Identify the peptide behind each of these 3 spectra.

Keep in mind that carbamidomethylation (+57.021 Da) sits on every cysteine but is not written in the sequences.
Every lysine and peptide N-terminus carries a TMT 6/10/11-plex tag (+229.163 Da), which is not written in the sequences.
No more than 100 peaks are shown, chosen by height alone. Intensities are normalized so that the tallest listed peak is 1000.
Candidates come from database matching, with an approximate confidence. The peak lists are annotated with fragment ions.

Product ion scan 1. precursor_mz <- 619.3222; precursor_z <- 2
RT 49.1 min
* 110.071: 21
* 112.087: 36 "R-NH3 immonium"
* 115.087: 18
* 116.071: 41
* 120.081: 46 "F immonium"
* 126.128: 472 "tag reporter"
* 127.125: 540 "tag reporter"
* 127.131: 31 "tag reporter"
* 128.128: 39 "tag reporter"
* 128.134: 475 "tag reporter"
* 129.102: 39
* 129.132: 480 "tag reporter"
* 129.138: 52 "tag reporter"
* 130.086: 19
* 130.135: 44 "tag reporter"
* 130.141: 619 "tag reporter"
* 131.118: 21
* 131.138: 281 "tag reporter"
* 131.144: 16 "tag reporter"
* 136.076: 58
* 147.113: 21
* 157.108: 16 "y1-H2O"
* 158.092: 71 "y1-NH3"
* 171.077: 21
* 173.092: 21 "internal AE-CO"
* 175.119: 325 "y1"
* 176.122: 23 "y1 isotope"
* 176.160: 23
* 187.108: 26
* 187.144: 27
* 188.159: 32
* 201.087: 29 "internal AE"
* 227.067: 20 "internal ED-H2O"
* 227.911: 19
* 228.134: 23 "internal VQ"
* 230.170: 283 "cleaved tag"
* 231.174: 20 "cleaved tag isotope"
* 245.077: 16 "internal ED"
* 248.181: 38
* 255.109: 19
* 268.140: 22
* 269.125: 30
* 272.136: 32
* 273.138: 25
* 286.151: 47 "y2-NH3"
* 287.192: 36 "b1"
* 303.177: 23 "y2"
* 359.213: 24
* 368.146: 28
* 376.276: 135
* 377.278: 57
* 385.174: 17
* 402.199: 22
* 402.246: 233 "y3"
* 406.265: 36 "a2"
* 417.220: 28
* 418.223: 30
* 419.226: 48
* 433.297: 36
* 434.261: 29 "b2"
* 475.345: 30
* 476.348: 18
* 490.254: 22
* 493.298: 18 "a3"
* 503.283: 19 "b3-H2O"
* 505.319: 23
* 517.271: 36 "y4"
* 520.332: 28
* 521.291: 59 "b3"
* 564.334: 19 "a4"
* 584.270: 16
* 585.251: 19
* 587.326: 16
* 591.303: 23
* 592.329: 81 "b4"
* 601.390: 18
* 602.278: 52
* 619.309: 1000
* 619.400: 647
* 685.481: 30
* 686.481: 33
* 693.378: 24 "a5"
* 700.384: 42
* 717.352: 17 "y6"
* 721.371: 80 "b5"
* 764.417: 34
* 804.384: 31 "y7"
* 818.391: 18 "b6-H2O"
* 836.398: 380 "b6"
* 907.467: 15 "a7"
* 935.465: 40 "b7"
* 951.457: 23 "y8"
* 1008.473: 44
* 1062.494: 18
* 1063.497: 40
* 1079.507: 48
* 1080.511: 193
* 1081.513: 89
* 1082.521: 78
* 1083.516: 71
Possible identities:
* GFSAEDVQR [99%]
Formula: C50[13C]4H85N14[15N]O18; Precursor error: -0.2 ppm; Bond coverage: 8 of 8; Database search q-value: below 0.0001

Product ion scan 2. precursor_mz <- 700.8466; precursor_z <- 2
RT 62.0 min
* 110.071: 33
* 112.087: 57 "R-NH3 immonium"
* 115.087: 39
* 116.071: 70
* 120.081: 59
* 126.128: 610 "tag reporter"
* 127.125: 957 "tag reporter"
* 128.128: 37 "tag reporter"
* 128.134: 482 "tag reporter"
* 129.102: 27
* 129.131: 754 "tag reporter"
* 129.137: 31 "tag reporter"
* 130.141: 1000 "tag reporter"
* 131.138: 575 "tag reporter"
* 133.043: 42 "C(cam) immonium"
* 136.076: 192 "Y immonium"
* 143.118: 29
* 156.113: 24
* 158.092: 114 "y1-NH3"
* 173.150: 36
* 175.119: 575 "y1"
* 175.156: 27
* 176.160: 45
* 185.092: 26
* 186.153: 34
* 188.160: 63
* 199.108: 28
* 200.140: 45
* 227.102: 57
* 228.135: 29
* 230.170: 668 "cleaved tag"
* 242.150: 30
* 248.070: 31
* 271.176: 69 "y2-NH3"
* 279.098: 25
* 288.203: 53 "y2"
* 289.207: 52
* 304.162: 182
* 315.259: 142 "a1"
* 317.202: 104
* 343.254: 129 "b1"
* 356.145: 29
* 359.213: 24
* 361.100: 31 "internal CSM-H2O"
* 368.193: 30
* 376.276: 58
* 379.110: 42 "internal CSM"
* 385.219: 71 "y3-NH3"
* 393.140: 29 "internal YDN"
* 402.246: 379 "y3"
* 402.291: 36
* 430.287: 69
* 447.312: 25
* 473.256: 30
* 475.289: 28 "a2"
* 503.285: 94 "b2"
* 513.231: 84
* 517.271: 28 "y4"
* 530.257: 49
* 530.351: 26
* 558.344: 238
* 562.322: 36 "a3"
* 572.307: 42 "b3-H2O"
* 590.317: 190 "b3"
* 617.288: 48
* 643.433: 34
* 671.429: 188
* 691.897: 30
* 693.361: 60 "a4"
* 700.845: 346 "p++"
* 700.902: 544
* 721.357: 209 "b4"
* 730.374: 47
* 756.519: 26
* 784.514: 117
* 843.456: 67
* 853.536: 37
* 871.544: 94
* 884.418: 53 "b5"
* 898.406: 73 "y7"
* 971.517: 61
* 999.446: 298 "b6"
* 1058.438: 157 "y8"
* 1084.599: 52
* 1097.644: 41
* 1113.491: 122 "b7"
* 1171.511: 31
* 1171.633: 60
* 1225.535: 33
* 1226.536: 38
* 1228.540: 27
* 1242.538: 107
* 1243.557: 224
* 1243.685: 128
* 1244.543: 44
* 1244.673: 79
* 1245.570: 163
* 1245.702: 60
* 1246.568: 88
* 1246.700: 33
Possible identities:
* ICSMYDNLR [99%]
Formula: C56[13C]4H98N15[15N]O18S2; Precursor error: -0.3 ppm; Bond coverage: 8 of 8; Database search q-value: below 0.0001

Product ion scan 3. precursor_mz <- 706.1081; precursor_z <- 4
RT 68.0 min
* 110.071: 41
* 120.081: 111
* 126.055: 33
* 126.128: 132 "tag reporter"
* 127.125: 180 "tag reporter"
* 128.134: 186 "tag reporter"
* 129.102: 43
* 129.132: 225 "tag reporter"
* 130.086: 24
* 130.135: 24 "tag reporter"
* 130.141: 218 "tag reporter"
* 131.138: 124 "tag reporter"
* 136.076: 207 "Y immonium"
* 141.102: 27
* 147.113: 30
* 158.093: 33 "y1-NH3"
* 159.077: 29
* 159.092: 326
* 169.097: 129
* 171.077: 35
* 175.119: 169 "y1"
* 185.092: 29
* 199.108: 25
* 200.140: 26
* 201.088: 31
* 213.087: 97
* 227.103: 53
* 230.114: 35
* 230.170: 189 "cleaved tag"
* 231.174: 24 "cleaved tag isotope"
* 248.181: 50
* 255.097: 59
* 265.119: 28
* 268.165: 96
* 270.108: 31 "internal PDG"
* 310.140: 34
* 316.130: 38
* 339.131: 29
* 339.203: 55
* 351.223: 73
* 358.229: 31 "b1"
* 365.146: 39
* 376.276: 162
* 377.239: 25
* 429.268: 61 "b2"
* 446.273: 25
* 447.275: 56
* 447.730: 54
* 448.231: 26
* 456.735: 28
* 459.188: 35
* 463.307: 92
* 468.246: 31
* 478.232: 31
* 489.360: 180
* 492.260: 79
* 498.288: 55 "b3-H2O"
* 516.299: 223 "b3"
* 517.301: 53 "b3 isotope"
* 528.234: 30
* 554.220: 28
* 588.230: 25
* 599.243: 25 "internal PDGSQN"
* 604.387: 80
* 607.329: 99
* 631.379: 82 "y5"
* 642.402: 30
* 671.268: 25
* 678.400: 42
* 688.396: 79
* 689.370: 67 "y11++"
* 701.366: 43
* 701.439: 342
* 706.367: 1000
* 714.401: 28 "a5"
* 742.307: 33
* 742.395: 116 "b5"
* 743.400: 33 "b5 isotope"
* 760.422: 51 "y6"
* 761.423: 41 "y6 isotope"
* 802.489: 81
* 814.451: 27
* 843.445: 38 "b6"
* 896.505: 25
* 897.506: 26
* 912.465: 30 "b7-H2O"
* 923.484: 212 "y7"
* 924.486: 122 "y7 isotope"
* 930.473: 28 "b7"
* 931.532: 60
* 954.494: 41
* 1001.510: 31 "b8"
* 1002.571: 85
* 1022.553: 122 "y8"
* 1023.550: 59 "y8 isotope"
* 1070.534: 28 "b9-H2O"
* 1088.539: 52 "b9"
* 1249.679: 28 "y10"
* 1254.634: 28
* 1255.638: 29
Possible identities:
* QASPETSASPDGSQNLVYETELLR [99%]
Formula: C117[13C]4H194N31[15N]O45; Precursor error: +1.9 ppm; Bond coverage: 15 of 23; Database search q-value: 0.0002

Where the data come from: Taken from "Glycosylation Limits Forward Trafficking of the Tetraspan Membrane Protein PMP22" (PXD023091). The sample derives from Homo sapiens. Conditions of this sample: strain: HEK293; material: cell lysate; treatment: anti-myc co-immunoprecipitation (PMP22 bait); extract: anti-myc immunoprecipitate; method: TMT 6-plex, MudPIT LC-MS/MS. The digesting enzyme was trypsin. For these spectra the fragmentation method was HCD.